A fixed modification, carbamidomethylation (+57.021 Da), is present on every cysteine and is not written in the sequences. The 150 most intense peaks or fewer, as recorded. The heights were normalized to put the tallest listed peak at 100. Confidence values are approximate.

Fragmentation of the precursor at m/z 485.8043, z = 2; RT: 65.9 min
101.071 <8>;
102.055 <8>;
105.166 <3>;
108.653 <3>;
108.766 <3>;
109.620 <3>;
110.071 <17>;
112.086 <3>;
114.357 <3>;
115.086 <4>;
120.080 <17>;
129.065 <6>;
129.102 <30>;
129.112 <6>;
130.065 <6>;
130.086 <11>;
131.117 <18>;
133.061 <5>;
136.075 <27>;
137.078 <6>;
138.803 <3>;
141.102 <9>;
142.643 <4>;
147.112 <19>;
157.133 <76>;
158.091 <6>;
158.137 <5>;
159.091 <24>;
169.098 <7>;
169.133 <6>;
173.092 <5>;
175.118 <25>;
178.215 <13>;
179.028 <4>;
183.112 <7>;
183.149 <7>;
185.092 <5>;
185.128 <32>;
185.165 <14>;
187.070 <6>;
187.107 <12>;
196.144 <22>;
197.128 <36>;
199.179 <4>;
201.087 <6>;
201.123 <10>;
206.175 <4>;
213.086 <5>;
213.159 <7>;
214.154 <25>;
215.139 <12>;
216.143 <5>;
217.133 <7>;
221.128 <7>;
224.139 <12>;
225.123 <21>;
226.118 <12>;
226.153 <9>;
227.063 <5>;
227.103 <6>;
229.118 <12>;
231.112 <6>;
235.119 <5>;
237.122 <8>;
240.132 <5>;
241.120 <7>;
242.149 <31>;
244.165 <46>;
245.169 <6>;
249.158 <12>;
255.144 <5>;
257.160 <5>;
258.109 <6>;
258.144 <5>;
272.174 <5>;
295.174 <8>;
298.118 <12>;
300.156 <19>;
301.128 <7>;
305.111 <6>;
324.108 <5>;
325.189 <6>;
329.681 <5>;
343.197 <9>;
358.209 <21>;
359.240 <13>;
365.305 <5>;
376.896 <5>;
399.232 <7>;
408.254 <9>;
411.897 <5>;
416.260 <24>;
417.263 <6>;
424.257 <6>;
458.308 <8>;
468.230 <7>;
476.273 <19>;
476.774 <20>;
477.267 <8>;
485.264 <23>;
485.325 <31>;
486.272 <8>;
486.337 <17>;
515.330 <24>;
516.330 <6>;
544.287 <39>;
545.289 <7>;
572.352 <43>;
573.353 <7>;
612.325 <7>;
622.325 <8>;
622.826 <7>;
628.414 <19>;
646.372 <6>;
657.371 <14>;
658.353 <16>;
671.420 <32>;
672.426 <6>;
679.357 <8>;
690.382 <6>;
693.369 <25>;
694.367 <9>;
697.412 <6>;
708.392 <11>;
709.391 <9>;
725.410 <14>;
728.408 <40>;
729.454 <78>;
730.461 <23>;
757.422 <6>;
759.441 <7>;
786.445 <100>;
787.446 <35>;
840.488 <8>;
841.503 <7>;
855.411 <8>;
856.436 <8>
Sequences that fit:
#1 LQTLVGALR (99%)
Molecular formula: C43H79N13O12
Share of listed intensity explained: 20%
Bond coverage: 6 of 8
Source protein: Cerebellar degeneration-related protein 2-like (CDR2L, Q86X02)
Residues: 195-203
Precursor neutral mass: 969.594 Da
Residues whose order the peaks leave open: L1-Q2, A7-L8
Marked peaks:
mz,ion
729.454,y7
242.149,b2
175.118,y1
214.154,a2
416.260,y4
515.330,y5
730.461,y7 isotope
225.123,b2-NH3
628.414,y6
359.240,y3
224.139,b2-H2O
343.197,b3
101.071,immonium Q
840.488,y8-NH3
399.232,y4-NH3
325.189,b3-H2O
417.263,y4 isotope
516.330,y5 isotope
158.091,y1-NH3
129.112,immonium R
112.086,immonium R-NH3
Looks chimeric with: QLALWNPK, 2+, precursor 485.28. Ions: y1 147.112, y2 244.165, y3 358.209, y4 544.287, y5 657.371, y6 728.408

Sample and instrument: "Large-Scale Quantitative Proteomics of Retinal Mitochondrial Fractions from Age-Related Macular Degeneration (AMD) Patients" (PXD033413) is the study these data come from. The sample is from Homo sapiens. Recorded for this sample: material: retinal pigment epithelium, organelle-enriched fraction; clinical group: no AMD (Minnesota Grading System stage 1). The digest was prepared with trypsin. Run on Orbitrap Fusion Lumos.